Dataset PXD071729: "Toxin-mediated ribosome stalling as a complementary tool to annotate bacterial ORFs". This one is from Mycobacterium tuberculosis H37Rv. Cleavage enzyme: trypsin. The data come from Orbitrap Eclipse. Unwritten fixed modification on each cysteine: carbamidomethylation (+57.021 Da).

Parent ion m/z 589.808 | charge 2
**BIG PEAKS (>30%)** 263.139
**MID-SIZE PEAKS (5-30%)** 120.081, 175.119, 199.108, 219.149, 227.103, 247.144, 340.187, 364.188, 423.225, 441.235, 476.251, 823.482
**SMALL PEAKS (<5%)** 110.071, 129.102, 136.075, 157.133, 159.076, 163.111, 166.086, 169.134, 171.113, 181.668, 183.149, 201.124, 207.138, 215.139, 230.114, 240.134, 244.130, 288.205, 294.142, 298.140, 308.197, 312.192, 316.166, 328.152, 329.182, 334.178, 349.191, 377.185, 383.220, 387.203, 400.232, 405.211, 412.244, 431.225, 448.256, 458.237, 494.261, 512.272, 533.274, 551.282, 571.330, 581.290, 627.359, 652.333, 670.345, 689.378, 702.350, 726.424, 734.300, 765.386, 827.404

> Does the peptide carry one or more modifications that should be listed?
No, none.

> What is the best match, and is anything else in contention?
  FVSAAPEITPF	99%

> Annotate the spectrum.
y1 at 166.09, y2 at 263.14, y3 at 364.19, b2 at 247.14, b3 at 334.18, b4 at 405.21, b5 at 476.25, b7 at 702.35, b3-H2O at 316.17, b4-H2O at 387.20, b5-H2O at 458.24, a2 at 219.15, a5 at 448.26, p-NH3²⁺ at 581.29, int. SA at 159.08, int. TP-CO at 171.11, int. TP at 199.11, int. IT at 215.14, int. PE at 227.10, int. SAA at 230.11, int. AAP at 240.13, int. APE at 298.14, int. ITP at 312.19, int. VSAA at 329.18, int. PEI at 340.19, int. PEIT at 441.24, immonium F at 120.08

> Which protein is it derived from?
Dihydrolipoyllysine-residue acyltransferase component of branched-chain alpha-ketoacid dehydrogenase complex (bkdC, O06159), residues 209 to 219.